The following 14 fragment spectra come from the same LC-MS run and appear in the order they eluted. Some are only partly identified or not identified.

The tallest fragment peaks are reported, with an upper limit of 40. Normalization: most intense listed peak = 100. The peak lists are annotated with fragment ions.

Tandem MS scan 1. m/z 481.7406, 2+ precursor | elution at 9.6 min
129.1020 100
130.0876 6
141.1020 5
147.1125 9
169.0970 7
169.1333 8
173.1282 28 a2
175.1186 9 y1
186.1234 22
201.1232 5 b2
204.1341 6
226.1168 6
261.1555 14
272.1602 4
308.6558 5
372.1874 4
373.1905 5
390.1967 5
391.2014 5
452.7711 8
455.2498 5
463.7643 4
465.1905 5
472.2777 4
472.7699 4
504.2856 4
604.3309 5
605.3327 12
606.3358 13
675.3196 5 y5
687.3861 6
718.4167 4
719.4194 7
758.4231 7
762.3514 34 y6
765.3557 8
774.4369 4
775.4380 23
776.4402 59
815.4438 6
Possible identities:
1) TVSSFEHR 90%
Modifications: none | Share of listed intensity explained: 17% | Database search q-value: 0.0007 | Organism: Akkermansia muciniphila | Precursor neutral mass: 961.467 Da

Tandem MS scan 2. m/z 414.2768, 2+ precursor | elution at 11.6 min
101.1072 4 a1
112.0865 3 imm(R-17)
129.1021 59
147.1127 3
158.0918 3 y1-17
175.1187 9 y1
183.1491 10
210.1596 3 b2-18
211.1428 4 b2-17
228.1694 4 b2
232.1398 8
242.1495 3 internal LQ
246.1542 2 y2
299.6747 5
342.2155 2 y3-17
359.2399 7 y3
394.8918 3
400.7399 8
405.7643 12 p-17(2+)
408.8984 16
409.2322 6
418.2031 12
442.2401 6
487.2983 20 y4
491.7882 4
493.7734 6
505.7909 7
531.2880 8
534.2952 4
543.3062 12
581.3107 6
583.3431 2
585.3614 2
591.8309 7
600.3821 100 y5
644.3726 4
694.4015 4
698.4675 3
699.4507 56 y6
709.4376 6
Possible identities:
1) KVLQLAR 99%
Modifications: none | Share of listed intensity explained: 52% | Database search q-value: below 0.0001 | Organism: Akkermansia muciniphila | Precursor neutral mass: 826.539 Da
Probable second peptide in the scan: RVADRLIGEGR, 3+, precursor 414.57. Ions: y2 = 232.1398; y4 = 418.2031; b4 = 442.2401; y5 = 531.2880; y6 = 644.3726

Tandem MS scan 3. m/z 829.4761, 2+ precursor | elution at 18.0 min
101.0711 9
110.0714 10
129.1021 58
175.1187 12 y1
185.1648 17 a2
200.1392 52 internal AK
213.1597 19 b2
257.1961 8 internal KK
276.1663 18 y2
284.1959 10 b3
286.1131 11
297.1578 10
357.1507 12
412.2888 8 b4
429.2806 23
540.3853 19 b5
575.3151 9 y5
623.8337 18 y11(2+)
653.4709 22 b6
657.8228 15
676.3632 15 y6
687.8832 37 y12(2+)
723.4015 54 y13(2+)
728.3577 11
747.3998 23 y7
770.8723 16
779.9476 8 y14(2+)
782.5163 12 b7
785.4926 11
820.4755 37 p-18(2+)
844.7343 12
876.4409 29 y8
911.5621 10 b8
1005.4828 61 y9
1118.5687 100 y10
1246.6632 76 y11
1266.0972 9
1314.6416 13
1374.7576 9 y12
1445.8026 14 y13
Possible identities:
1) VIAKKLEEATGIETR 99%
Modifications: none | Share of listed intensity explained: 76% | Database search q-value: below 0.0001 | Organism: Akkermansia muciniphila | Precursor neutral mass: 1656.938 Da

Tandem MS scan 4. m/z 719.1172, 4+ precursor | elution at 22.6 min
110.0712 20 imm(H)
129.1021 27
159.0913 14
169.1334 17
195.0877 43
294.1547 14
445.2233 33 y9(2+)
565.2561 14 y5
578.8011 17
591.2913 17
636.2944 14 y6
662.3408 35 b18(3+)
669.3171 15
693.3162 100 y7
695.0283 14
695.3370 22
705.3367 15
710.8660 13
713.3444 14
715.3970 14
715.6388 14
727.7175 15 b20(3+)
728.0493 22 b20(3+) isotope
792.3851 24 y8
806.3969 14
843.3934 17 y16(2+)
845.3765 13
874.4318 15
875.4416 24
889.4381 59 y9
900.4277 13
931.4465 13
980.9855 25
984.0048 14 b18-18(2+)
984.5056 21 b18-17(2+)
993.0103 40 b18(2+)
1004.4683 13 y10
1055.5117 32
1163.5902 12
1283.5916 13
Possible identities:
1) EAGYRTKVAVISHDDKVDPVGACVGMR 90%
Modifications: none | Share of listed intensity explained: 50% | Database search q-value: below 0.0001 | Organism: Akkermansia muciniphila | Precursor neutral mass: 2872.440 Da

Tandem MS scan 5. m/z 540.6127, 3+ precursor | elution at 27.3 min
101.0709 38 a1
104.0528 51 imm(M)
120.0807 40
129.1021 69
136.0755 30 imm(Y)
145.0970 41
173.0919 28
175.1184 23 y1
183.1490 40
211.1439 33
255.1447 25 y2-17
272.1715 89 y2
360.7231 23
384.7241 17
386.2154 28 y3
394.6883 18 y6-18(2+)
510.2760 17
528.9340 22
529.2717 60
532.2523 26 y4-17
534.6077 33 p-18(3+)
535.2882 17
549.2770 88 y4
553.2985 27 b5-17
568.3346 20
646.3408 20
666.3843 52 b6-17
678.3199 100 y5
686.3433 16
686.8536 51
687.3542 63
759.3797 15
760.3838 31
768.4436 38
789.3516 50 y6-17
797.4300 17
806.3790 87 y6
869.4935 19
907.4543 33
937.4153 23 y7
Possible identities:
1) QALKELMQEYNPR 99%
Modifications: none | Share of listed intensity explained: 52% | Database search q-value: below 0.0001 | Organism: Akkermansia muciniphila | Precursor neutral mass: 1618.816 Da

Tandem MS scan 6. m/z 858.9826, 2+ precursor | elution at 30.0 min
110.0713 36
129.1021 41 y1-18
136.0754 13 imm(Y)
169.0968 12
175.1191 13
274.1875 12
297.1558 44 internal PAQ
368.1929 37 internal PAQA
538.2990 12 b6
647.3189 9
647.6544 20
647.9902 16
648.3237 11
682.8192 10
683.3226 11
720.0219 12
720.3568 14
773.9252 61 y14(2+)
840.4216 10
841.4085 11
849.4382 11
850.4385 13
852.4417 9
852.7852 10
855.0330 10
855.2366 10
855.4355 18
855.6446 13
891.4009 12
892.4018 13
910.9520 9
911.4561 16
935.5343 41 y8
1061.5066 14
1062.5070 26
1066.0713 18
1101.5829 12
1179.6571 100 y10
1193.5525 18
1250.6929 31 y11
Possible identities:
1) GIPAQAPFPGPYFVKK 90%
Modifications: none | Share of listed intensity explained: 47% | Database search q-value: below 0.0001 | Organism: Akkermansia muciniphila | Precursor neutral mass: 1715.951 Da

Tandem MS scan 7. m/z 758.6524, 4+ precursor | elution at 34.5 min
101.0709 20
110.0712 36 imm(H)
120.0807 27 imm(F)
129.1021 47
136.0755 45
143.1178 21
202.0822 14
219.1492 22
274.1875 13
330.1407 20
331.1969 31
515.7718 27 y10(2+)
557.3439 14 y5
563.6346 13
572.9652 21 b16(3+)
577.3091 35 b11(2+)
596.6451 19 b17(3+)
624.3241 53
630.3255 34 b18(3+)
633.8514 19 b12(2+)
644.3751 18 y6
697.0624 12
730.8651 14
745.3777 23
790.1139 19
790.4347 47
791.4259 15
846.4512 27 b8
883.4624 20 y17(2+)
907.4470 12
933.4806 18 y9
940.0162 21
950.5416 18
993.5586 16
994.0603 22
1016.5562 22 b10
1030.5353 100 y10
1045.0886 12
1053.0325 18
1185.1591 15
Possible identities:
1) ARGVSLFDGLHIPESHATLPSCVSPATIR 90%
Modifications: none | Share of listed intensity explained: 44% | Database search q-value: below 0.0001 | Organism: Akkermansia muciniphila | Precursor neutral mass: 3030.580 Da

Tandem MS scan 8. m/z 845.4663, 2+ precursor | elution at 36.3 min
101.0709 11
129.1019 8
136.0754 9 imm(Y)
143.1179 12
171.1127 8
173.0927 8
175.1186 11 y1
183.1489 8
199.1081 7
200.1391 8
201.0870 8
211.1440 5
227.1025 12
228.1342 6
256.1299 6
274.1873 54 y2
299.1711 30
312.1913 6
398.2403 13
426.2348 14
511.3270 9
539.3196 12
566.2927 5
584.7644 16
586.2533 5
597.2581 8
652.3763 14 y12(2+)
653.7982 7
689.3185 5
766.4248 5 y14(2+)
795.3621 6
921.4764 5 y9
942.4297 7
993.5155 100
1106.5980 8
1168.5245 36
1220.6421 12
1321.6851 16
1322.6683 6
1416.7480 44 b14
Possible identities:
1) SALDRIIAAGGYIDVR 90%
Modifications: none | Share of listed intensity explained: 25% | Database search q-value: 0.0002 | Organism: Akkermansia muciniphila | Precursor neutral mass: 1688.918 Da
Probable second peptide in the scan: SAPITNIPFSNPLYR, 2+, precursor 845.46. Ions: b3 = 256.1299; y8 = 993.5155; y9 = 1106.5980; y10 = 1220.6421; y11 = 1321.6851

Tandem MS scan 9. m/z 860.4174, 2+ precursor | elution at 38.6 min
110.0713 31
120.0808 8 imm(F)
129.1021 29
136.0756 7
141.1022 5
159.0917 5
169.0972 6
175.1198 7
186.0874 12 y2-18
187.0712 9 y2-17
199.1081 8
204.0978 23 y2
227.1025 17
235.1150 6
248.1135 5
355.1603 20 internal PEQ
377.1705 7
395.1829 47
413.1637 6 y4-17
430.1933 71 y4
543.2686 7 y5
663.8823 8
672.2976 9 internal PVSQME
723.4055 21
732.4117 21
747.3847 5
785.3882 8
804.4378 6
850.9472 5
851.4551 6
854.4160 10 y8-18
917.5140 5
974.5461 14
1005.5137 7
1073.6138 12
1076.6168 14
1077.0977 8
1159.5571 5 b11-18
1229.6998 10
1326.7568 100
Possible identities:
1) SFAPVSQMELSIPEQG 60%
Precursor neutral mass: 1718.820 Da
Probable second peptide in the scan: AWHPGVVGIVASQLMR, 2+, precursor 860.97. Ions: y1 = 175.1198; b3 = 395.1829; y7 = 804.4378; y9 = 974.5461; y10 = 1073.6138; y12 = 1229.6998; y13 = 1326.7568

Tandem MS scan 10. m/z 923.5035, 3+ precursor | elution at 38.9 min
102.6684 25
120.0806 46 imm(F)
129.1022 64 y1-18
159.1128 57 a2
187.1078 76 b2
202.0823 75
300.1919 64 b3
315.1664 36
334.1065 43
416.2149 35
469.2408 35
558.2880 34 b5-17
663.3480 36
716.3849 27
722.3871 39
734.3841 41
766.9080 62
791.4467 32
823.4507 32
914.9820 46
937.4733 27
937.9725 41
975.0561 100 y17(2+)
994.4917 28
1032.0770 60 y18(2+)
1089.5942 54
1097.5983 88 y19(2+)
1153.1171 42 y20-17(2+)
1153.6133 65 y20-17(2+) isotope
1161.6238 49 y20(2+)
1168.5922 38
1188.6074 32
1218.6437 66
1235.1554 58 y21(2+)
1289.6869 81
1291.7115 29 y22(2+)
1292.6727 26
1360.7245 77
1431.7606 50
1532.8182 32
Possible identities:
1) SVLFQMNPETAHKVTLWGLRLAEK 90%
Modifications: none | Share of listed intensity explained: 43% | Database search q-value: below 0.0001 | Organism: Akkermansia muciniphila | Precursor neutral mass: 2767.489 Da
Probable second peptide in the scan: SNITAAAENAIKSWATAK, 2+, precursor 923.99. Ions: b2 = 202.0823; b3 = 315.1664; b4 = 416.2149; y6 = 663.3480; y7 = 791.4467; y11 = 1218.6437; y12 = 1289.6869; y13 = 1360.7245; y14 = 1431.7606; y15 = 1532.8182

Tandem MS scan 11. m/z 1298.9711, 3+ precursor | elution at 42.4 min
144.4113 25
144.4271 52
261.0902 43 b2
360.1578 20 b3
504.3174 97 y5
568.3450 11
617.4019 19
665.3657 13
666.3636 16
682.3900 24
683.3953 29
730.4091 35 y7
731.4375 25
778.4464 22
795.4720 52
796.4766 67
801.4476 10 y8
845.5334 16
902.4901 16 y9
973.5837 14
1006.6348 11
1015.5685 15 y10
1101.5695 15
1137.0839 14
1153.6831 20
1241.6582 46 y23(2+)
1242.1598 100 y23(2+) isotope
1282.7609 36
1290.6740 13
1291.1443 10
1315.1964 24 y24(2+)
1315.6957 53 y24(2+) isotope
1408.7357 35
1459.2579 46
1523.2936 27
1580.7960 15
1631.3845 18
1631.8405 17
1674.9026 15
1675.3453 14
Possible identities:
1) MEVSTSTDGATWFPLAATENMPKEWVITAPEGTKAK 90%
Modifications: none | Share of listed intensity explained: 40% | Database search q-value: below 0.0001 | Organism: Akkermansia muciniphila | Precursor neutral mass: 3893.891 Da

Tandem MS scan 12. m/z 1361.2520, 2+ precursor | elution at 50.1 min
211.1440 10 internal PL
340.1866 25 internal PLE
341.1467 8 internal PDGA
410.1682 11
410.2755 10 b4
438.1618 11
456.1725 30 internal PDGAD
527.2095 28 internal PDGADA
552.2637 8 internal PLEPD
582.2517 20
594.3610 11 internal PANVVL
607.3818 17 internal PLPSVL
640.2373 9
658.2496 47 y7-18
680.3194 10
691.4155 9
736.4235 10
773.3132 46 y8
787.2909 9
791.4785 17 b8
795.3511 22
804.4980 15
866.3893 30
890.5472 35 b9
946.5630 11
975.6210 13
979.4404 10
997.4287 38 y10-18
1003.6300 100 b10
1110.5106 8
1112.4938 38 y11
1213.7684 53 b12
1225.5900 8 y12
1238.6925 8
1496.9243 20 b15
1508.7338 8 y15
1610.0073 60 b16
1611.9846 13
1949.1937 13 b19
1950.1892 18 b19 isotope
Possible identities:
1) KAPLPANVVLPLPSVLPLEPDGADAMP 90%
Modifications: none | Share of listed intensity explained: 75% | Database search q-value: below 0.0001 | Organism: Akkermansia muciniphila | Precursor neutral mass: 2720.489 Da

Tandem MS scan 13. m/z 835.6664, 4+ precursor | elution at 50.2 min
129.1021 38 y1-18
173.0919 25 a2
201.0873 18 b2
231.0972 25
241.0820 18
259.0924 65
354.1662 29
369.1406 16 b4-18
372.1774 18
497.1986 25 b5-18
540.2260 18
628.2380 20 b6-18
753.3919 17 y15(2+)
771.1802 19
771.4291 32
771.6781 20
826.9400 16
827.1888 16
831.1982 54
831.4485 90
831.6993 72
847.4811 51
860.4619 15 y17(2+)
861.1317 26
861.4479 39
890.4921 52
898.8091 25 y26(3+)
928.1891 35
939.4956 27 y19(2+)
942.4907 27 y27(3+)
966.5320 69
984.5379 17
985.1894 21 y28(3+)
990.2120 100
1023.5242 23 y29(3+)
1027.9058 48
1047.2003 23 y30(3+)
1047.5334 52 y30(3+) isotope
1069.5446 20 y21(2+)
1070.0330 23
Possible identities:
1) EAADQMLALMKEMSATLSTVKDKATADAAAEK 90%
Modifications: none | Share of listed intensity explained: 29% | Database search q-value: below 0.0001 | Organism: Akkermansia muciniphila | Precursor neutral mass: 3338.636 Da

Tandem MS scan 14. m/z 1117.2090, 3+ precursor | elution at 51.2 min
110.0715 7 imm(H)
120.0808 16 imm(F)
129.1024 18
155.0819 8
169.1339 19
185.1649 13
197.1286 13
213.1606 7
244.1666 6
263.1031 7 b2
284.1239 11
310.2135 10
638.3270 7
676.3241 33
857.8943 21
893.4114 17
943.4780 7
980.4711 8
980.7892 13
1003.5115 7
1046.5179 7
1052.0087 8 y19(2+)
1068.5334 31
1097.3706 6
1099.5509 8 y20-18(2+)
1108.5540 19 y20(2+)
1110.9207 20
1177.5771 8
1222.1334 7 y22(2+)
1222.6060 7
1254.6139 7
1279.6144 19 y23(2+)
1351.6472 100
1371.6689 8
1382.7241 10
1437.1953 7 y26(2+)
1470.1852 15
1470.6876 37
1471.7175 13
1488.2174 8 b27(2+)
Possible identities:
1) DFLTDTVDNIICDNAETTEHMRAIAGKISR 60%
Precursor neutral mass: 3348.605 Da

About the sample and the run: Sample from Akkermansia muciniphila ATCC BAA-835. Protease used: trypsin. Instrument used: Orbitrap Exploris 480. Fragmentation used: HCD.